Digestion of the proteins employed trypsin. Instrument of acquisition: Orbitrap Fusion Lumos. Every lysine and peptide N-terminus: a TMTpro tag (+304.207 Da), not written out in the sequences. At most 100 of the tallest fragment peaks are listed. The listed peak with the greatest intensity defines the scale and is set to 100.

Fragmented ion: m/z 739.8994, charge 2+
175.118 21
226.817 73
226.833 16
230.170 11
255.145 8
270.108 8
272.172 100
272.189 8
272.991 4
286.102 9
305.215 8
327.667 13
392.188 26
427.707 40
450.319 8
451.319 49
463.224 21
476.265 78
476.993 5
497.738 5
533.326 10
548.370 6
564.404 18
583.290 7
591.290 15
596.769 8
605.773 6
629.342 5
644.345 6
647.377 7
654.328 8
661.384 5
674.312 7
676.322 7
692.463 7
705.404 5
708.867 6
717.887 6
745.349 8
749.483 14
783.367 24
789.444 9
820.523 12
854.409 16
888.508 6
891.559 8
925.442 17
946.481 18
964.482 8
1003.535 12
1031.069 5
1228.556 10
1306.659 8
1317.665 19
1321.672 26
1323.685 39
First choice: LDQAGVN[+0.9840]GIMR - confident
Modifications: deamidation on N7
Elemental formula: C56[13C]7H108N16[15N]2O20S
Precursor mass error: -2.8 ppm
Intensity explained: 20%
Cleavages seen: 6 of 10
Order not fixed by the main ion series: L1-D2, A4-G5, G8-M10
Peak identities:
- 175.12: y1
- 476.27: y4
- 591.29: y5
- 946.48: y9
- 533.33: b2
- 661.38: b3
- 789.44: b5
- 888.51: b6
- 1003.54: b7
- 305.22: whole tag